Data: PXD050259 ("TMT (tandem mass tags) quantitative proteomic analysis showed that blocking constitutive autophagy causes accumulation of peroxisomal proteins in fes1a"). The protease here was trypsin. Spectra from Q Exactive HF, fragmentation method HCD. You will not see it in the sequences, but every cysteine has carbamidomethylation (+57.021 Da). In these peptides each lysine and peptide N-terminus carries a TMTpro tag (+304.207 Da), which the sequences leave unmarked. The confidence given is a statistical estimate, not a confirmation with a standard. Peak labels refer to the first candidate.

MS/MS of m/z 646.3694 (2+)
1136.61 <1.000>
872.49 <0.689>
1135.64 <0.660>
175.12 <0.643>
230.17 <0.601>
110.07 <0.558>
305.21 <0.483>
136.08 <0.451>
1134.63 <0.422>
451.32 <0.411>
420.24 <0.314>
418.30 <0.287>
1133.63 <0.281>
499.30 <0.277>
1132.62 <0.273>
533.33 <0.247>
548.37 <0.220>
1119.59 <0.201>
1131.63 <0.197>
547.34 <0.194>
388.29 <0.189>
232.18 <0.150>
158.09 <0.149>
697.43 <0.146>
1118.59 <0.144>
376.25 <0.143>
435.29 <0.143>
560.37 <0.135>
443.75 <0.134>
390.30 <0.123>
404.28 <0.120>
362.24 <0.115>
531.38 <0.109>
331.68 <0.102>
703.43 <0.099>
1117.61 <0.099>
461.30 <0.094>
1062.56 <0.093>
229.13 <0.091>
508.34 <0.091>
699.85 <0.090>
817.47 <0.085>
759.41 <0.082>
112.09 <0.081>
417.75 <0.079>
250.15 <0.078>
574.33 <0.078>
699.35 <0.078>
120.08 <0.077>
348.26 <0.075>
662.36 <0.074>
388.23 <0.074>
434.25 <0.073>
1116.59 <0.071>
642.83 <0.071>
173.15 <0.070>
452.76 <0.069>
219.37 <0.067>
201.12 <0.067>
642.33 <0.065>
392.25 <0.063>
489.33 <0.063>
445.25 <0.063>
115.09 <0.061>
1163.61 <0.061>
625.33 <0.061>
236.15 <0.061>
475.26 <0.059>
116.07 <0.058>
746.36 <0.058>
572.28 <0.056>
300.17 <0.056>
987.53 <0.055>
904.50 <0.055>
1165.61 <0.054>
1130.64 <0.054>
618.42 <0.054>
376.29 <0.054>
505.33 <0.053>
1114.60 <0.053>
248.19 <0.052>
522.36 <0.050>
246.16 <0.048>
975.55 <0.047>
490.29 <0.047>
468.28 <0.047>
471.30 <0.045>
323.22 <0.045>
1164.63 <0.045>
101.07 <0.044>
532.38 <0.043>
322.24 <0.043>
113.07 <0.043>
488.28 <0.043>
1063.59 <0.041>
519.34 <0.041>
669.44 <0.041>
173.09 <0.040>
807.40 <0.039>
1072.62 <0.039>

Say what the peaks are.
175.12: y1 +R; 246.16: y2 +A; 388.23: y4 +AA; 475.26: y5 +S; 759.41: y8 +LGN; 872.49: y9 +L; 420.24: b1 +D; 533.33: b2 +L; 703.43: b4 +LG; 817.47: b5 +N; 904.50: b6 +S; 975.55: b7 +A; 1117.61: b9 +AA; 158.09: y1-NH3; 229.13: y2-NH3; 300.17: y3-NH3; 572.28: y6-NH3; 392.25: a1; 505.33: a2; 618.42: a3; 112.09: immonium R-NH3; 305.21: intact tag

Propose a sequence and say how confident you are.
DLLGNSAAAR (99%)

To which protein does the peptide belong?
Probable inactive purple acid phosphatase 2 (PAP2, Q9LMG7), residues 180 to 189 (shared; other genes: 2).

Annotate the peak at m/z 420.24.
What appears at m/z 420.24 is b1, namely the first residue (D), charge 1+.

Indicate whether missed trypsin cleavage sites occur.
There are none.

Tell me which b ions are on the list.
b1, b2, b4, b5, b6, b7 and b9.